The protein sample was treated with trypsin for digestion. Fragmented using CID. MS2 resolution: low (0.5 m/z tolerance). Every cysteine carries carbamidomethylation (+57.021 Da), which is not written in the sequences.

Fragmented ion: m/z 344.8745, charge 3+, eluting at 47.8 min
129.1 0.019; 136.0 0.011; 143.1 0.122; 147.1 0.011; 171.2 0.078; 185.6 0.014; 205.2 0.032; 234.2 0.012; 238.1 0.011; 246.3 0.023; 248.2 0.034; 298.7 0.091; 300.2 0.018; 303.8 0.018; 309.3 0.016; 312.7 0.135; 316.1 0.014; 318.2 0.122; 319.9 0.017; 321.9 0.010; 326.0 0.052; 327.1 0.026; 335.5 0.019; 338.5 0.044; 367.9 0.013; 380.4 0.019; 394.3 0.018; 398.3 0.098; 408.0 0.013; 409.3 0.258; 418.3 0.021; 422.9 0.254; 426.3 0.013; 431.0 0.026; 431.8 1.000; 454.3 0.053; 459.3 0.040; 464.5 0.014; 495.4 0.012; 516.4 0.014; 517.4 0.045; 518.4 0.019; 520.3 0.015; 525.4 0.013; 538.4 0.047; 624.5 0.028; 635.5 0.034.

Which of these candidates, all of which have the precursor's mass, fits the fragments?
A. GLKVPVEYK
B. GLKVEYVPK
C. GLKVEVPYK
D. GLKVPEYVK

Final answer: D, GLKVPEYVK. Matches (b and y ions) = 10 for A, 7 for B, 7 for C and 16 for D.

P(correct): 99%
Fragment annotation:
* 143.1 = a2
* 171.2 = b2
* 205.2 = y3 2+
* 246.3 = y2
* 248.2 = b5 2+
* 312.7 = b6 2+
* 318.2 = y5 2+
* 398.3 = b4
* 409.3 = y3
* 422.9 = y7-H2O 2+
* 431.8 = y7 2+
* 538.4 = y4
* 624.5 = b6
* 635.5 = y5